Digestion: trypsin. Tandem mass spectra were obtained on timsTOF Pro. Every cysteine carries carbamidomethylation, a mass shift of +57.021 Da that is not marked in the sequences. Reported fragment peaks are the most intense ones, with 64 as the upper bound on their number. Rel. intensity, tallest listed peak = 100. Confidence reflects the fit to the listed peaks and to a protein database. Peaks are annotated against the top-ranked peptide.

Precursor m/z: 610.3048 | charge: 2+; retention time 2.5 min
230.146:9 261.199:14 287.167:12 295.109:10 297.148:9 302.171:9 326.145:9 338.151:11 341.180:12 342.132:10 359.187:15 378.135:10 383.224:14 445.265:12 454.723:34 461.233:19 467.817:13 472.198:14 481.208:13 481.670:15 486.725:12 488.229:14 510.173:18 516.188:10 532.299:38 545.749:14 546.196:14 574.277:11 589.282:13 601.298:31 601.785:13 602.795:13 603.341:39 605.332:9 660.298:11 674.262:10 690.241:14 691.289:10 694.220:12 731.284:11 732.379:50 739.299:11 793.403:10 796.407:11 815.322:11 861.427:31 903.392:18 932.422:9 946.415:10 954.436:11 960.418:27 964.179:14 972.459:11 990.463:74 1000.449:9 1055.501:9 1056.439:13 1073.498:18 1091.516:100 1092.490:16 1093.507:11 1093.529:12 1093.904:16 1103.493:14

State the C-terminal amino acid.
Lysine, written K.

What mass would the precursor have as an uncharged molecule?
Computed: 1218.595 Da. Method: (m/z − 1.00728) × 2.

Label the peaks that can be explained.
445.265: y4; 532.299: y5 +S; 603.341: y6 +A; 302.171: y6^2; 732.379: y7 +E; 861.427: y8 +E; 990.463: y9 +E; 1091.516: y10 +T; 230.146: b2 +KT; 359.187: b3 +E; 488.229: b4 +E; 903.392: b8; 960.418: b9 +G; 1073.498: b10 +I; 972.459: y9-H2O; 486.725: y9-H2O^2; 341.180: b3-H2O; 472.198: b9-NH3^2; 1055.501: b10-H2O; 932.422: a9; 601.298: p-H2O^2; 601.785: p-NH3^2

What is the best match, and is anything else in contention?
KTEEEASQGIK [secure]

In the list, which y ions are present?
y4, y5, y6, y7, y8, y9 and y10.

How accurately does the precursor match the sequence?
The error is -11.6 ppm relative to the theoretical m/z of 610.3119.

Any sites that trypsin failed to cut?
Total missed: 1 (after K1).